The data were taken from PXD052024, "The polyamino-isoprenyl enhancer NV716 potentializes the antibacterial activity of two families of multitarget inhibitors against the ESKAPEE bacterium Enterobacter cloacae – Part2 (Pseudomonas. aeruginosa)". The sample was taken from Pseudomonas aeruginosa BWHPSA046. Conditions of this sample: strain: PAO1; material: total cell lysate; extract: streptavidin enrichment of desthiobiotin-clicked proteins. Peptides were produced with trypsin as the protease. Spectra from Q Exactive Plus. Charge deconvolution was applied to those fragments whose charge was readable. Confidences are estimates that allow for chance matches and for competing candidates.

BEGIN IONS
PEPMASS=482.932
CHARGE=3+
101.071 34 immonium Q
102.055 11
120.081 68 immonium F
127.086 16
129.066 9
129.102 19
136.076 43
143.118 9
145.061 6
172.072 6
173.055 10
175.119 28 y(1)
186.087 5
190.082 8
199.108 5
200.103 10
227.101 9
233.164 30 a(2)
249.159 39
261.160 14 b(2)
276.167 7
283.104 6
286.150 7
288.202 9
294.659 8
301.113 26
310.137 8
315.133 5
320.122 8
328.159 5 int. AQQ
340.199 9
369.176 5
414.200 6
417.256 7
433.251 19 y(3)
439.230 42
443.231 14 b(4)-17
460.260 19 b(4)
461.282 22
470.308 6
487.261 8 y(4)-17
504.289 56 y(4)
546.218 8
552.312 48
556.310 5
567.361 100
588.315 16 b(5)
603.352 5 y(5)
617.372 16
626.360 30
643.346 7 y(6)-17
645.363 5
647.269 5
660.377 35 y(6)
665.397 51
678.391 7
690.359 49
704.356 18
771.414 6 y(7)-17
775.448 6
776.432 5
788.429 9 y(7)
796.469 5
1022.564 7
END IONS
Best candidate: IFAQQAQGVASK[Carbamyl]R (prob. 90%)
Mods: carbamylation on K12 | Share of listed intensity explained: 33% | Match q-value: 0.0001 | Residues the ladder does not order: I1-F2, A3-Q4, S11-K12